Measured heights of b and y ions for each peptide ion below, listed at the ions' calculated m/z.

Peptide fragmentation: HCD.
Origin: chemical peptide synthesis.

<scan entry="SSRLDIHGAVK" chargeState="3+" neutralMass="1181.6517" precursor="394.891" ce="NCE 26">
<m_z>147.113 175.071 246.181 256.153 280.145 312.695 317.218 331.172 374.240 405.217 426.751 433.728 444.257 469.246 511.299 518.780 548.317 559.283 624.383 672.367 809.426 937.485</m_z>
<abundance>16.7 0.9 4.0 35.7 2.5 75.5 1.9 2.0 39.2 18.9 0.5 36.3 0.5 59.2 17.1 20.0 3.0 100.0 0.4 24.3 1.2 0.7</abundance>
<ion>"y_1" "b_2" "y_2" "y_5^2+" "b_5^2+" "y_6^2+" "y_3" "b_3" "y_4" "b_7^2+" "y_8^2+" "b_8^2+" "b_4" "b_9^2+" "y_5" "b_10^2+" "y_10^2+" "b_5" "y_6" "b_6" "b_7" "b_9"</ion>
</scan>

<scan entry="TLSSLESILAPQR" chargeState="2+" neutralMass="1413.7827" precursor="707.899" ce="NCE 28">
<m_z>175.119 215.139 400.230 471.267 502.287 584.352 697.436 784.468 913.510 1026.594 1113.626 1200.658</m_z>
<abundance>38.6 100.0 83.4 89.8 16.3 67.9 23.6 57.5 72.7 15.8 22.2 63.8</abundance>
<ion>"y_1" "b_2" "y_3" "y_4" "b_5" "y_5" "y_6" "y_7" "y_8" "y_9" "y_10" "y_11"</ion>
</scan>

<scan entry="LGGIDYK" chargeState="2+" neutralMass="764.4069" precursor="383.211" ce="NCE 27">
<m_z>147.113 171.113 228.134 310.176 326.669 341.218 425.203 456.245 538.287 595.309 652.330</m_z>
<abundance>11.3 15.1 4.9 31.9 0.5 0.7 7.3 3.9 2.9 25.9 100.0</abundance>
<ion>"y_1" "b_2" "b_3" "y_2" "y_6^2+" "b_4" "y_3" "b_5" "y_4" "y_5" "y_6"</ion>
</scan>

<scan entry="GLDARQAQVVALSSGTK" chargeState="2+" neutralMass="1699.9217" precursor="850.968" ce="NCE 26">
<m_z>147.113 248.160 305.182 392.214 470.254 479.246 513.278 519.788 555.307 592.330 611.849 655.365 663.367 672.883 708.402 712.374 762.436 765.915 777.915 822.457 840.432 861.504 939.501 989.563 1038.569 1060.600 1109.606 1188.658 1222.690 1309.722 1396.754 1554.823</m_z>
<abundance>4.5 5.8 6.2 8.9 1.2 20.0 3.3 3.9 6.1 7.5 3.0 1.1 12.9 0.9 100.0 1.4 6.2 2.7 0.9 1.4 4.3 4.1 8.3 1.1 13.4 0.9 9.6 1.5 14.4 4.6 2.4 2.4</abundance>
<ion>"y_1" "y_2" "y_3" "y_4" "b_9^2+" "y_5" "b_5" "b_10^2+" "b_11^2+" "y_6" "b_12^2+" "b_13^2+" "y_7" "y_13^2+" "y_14^2+" "b_7" "y_8" "y_15^2+" "b_16^2+" "y_16^2+" "b_8" "y_9" "b_9" "y_10" "b_10" "y_11" "b_11" "y_12" "b_12" "b_13" "b_14" "b_16"</ion>
</scan>

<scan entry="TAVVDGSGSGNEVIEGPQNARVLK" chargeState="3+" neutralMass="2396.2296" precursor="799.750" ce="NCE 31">
<m_z>147.113 173.092 260.197 272.160 359.265 371.229 463.283 486.256 491.793 515.366 556.315 586.404 612.857 662.391 700.446 726.912 783.934 812.444 855.960 884.471 925.558 927.987 956.498 982.579 1014.011 1063.545 1111.622 1113.080 1224.706 1323.774 1452.817 1623.881</m_z>
<abundance>6.7 100.0 4.7 79.6 2.0 7.1 1.8 3.4 3.7 3.8 2.4 4.0 2.7 2.1 3.5 1.7 2.9 8.3 6.3 15.8 11.6 13.1 43.2 40.1 57.0 39.7 26.7 7.2 23.3 7.8 2.9 1.6</abundance>
<ion>"y_1" "b_2" "y_2" "b_3" "y_3" "b_4" "y_8^2+" "b_5" "y_9^2+" "y_4" "y_10^2+" "y_5" "y_11^2+" "y_12^2+" "y_6" "y_13^2+" "y_14^2+" "y_15^2+" "y_16^2+" "y_17^2+" "y_8" "y_18^2+" "y_19^2+" "y_9" "y_20^2+" "y_21^2+" "y_10" "y_22^2+" "y_11" "y_12" "y_13" "y_15"</ion>
</scan>

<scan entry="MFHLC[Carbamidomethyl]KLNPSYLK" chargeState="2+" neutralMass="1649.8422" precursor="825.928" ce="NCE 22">
<m_z>147.113 260.197 416.175 529.259 607.345 686.874 696.334 752.876 930.469 1044.512 1122.598 1235.682 1391.660</m_z>
<abundance>9.5 10.8 30.6 16.1 19.2 100.0 17.0 55.3 12.0 17.0 28.8 21.7 13.8</abundance>
<ion>"y_1" "y_2" "b_3" "b_4" "y_5" "y_11^2+" "b_11^2+" "b_12^2+" "b_7" "b_8" "y_9" "y_10" "b_11"</ion>
</scan>

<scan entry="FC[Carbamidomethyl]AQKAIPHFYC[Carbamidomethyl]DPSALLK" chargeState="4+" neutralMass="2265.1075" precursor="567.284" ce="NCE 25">
<m_z>147.113 260.197 308.106 314.705 353.671 372.219 373.281 379.143 400.871 410.213 444.318 452.234 455.225 507.202 508.569 527.269 531.350 546.911 587.312 600.803 607.300 608.273 628.403 635.297 653.677 675.829 682.334 706.334 707.020 707.341 724.356 743.430 762.350 780.898 816.416 819.418 819.863 880.464 903.460 947.424 1003.966 1066.524</m_z>
<abundance>13.1 10.6 20.3 86.5 11.9 4.0 8.7 3.3 8.2 12.2 28.2 2.6 7.4 5.1 11.0 18.4 38.7 86.2 6.0 11.8 5.4 3.0 100.0 3.3 36.6 3.1 15.2 20.8 34.7 64.3 48.4 16.8 15.9 3.2 8.4 13.8 82.4 2.8 9.5 7.4 2.7 5.0</abundance>
<ion>"y_1" "y_2" "b_2" "y_6^2+" "b_6^2+" "y_7^2+" "y_3" "b_3" "b_10^3+" "b_7^2+" "y_4" "y_8^2+" "b_11^3+" "b_4" "b_12^3+" "b_9^2+" "y_5" "b_13^3+" "y_15^3+" "b_10^2+" "y_10^2+" "b_15^3+" "y_6" "b_5" "y_17^3+" "y_11^2+" "b_11^2+" "b_6" "y_18^3+" "b_18^3+" "y_12^2+" "y_7" "b_12^2+" "y_13^2+" "y_14^2+" "b_7" "b_13^2+" "y_15^2+" "y_8" "b_16^2+" "b_17^2+" "y_9"</ion>
</scan>

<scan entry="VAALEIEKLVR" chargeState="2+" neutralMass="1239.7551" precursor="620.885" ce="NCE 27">
<m_z>171.113 175.119 242.150 274.187 355.234 379.250 387.271 443.771 484.277 500.314 515.366 535.832 571.351 597.361 644.409 726.403 757.493 854.498 886.536 967.582 999.620 1066.651 1070.657 1141.694</m_z>
<abundance>29.2 15.1 46.8 7.8 13.1 0.8 11.3 8.5 16.0 38.6 19.8 100.0 59.7 7.4 36.8 5.2 45.8 2.4 66.9 4.6 23.0 6.4 27.9 4.6</abundance>
<ion>"b_2" "y_1" "b_3" "y_2" "b_4" "y_6^2+" "y_3" "y_7^2+" "b_5" "y_8^2+" "y_4" "y_9^2+" "y_10^2+" "b_6" "y_5" "b_7" "y_6" "b_8" "y_7" "b_9" "y_8" "b_10" "y_9" "y_10"</ion>
</scan>

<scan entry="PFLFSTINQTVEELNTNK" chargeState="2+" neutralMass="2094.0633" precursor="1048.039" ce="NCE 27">
<m_z>245.128 261.156 358.213 362.203 476.246 505.281 589.330 592.313 693.361 718.373 847.416 946.484 1047.532 1048.546 1175.590 1289.633 1402.717 1503.765 1590.797 1737.865</m_z>
<abundance>19.7 3.4 27.4 4.0 9.1 13.4 4.6 5.4 3.6 7.4 8.8 5.1 98.2 100.0 7.9 27.2 9.8 9.4 15.6 7.7</abundance>
<ion>"b_2" "y_2" "b_3" "y_3" "y_4" "b_4" "y_5" "b_5" "b_6" "y_6" "y_7" "y_8" "y_9" "b_9" "y_10" "y_11" "y_12" "y_13" "y_14" "y_15"</ion>
</scan>